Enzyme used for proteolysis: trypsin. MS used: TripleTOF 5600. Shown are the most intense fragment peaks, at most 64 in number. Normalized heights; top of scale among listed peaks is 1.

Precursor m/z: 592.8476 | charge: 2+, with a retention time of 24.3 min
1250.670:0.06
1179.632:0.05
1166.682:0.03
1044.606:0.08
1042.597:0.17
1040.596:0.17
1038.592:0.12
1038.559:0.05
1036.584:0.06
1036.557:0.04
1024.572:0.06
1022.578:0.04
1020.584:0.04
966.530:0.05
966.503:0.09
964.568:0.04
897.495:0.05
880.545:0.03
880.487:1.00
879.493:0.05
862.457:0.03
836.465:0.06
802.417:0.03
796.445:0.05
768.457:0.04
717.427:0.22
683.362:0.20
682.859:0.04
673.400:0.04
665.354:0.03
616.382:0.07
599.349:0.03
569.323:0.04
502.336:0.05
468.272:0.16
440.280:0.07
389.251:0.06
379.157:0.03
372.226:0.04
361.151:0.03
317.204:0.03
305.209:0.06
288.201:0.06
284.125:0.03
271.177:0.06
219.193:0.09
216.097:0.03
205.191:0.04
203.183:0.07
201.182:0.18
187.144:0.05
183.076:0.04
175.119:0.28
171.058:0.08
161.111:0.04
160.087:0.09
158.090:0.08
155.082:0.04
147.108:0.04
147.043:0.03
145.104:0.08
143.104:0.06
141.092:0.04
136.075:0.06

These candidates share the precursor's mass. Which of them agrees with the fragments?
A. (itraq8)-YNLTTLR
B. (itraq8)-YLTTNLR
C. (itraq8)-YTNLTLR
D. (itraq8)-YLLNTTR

Best fit: C

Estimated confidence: 99%
Labelled peaks: 136.075 imm. Y, 158.090 y1-NH3, 175.119 y1, 216.097 int(TN), 271.177 y2-NH3, 288.201 y2, 372.226 y3-NH3, 389.251 y3, 440.280 a1, 468.272 b1, 502.336 y4, 569.323 b2, 599.349 y5-NH3, 616.382 y5, 665.354 b3-H2O, 683.362 b3, 717.427 y6, 768.457 a4, 796.445 b4, 879.493 b5-H2O, 880.487 b5-NH3, 897.495 b5